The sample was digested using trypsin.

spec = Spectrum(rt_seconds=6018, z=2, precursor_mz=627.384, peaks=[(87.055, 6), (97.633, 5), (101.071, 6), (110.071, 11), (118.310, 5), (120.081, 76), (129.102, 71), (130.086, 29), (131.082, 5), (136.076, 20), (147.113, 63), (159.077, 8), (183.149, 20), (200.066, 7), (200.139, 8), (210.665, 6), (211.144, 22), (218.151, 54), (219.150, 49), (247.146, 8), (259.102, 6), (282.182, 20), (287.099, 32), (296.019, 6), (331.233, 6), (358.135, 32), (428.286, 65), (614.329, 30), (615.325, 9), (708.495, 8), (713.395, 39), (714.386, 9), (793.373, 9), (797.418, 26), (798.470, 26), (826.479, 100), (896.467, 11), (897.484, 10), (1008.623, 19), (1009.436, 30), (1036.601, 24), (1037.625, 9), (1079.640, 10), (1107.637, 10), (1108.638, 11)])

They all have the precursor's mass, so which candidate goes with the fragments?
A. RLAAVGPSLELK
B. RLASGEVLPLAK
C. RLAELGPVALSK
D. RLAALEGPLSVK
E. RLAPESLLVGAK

B: RLASGEVLPLAK. The b and y ions that match come to 2 for A, 9 for B, 2 for C, 2 for D and 4 for E.

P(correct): 99%
Fragment ions: y1-H2O at 129.102; y1-NH3 at 130.086; int(AS-CO) at 131.082; y1 at 147.113; int(AS) at 159.077; int(LP-CO) at 183.149; y2-H2O at 200.139; int(LP) at 211.144; y2 at 218.151; int(PLA) at 282.182; y3 at 331.233; y4 at 428.286; b6 at 614.329; b7 at 713.395; b8 at 826.479; a10 at 1008.623; b10 at 1036.601; y11-H2O at 1079.640; b11 at 1107.637; b11 13C at 1108.638